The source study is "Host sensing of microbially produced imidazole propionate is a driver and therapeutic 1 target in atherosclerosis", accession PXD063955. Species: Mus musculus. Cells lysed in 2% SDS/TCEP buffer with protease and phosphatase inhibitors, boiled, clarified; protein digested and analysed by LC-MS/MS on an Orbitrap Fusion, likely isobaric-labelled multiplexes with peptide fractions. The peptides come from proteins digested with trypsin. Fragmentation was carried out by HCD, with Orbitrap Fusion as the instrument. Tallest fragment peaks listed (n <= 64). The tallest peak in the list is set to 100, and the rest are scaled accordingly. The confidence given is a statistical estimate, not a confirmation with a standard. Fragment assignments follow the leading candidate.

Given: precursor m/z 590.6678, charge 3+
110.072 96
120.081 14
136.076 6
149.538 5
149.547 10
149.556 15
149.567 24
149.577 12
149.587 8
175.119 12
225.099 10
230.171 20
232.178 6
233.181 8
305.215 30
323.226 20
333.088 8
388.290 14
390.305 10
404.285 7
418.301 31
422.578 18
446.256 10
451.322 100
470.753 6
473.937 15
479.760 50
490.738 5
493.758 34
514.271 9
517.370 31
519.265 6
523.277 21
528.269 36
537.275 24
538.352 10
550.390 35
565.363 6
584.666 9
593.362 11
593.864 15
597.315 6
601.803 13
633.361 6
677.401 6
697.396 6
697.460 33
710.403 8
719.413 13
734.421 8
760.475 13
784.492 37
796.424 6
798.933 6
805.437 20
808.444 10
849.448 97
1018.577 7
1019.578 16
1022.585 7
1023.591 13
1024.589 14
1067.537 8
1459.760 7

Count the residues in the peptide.
10 residues.

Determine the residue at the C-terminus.
K (lysine).

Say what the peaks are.
110.07,Imm-H
120.08,Imm-F
225.10,int. HS
305.22,cleaved tag
333.09,int. C(cam)GD
390.31,a1
418.30,b1
451.32,y1
493.76,b6++
517.37,b2
528.27,b7-H2O++
537.28,b7++
550.39,y2
584.67,prec-H2O+++
601.80,b8-H2O++
677.40,b3
697.46,y3
734.42,b4
784.49,y4
849.45,b5
1018.58,y6-H2O

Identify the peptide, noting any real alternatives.
(tmtpro)-LVC(cam)GDHSFVK(tmtpro) (99%)

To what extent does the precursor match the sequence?
Since the calculated m/z is 590.6670, the error works out to +1.4 ppm.